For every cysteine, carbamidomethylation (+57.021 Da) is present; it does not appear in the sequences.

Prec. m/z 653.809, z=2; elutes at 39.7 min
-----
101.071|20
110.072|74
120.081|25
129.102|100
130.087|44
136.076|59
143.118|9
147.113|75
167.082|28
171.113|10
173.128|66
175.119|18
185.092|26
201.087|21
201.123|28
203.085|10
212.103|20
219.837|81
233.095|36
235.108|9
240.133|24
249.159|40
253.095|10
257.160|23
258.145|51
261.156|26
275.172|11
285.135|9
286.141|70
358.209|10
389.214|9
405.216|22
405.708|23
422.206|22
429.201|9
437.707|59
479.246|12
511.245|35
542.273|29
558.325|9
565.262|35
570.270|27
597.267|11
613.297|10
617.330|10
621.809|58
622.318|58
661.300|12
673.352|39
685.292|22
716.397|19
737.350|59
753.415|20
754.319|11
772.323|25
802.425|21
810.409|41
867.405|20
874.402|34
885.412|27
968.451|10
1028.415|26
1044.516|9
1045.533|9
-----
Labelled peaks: 101.07: immonium Q, 110.07: immonium H, 120.08: immonium F, 129.10: y1-18, 130.09: y1-17, 143.12: a2, 147.11: y1, 171.11: b2, 173.13: internal SL-28, 201.12: internal SL, 253.10: internal HD, 257.16: y2-18, 258.15: a3, 275.17: y2, 285.14: internal FH, 286.14: b3, 358.21: y3-64, 405.71: y7-64^2, 422.21: y3, 429.20: y7-17^2, 437.71: y7^2, 479.25: y8-64^2, 511.25: y8^2, 542.27: a5, 558.33: y5-64, 570.27: b5, 597.27: y10^2, 621.81: precursor-64^2, 622.32: y5, 673.35: y6-64, 685.29: b6, 737.35: y6, 754.32: b7-18, 772.32: b7, 810.41: y7-64, 867.41: b8-18, 874.40: y7, 885.41: b8, 968.45: b9-64
First choice: LGDFHDSLM[Oxidation]QK
Assignment confidence: very strong
Molecular formula: C56H87N15O19S
Calculated monoisotopic mass: 1305.6023 Da
Explained intensity: 68%
Backbone bonds with an ion: 10 of 10
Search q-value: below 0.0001
From protein: Ryanodine receptor (RyR, Q24498)
Precursor neutral mass: 1305.603 Da
Stretches of unproven order: none

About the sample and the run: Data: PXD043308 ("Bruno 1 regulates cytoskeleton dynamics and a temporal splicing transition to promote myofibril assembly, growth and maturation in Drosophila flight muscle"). Sample source (organism): Drosophila melanogaster. The sample: material: flight muscle. Proteins were digested with trypsin. Fragment spectra were generated by HCD and measured on Q Exactive HF.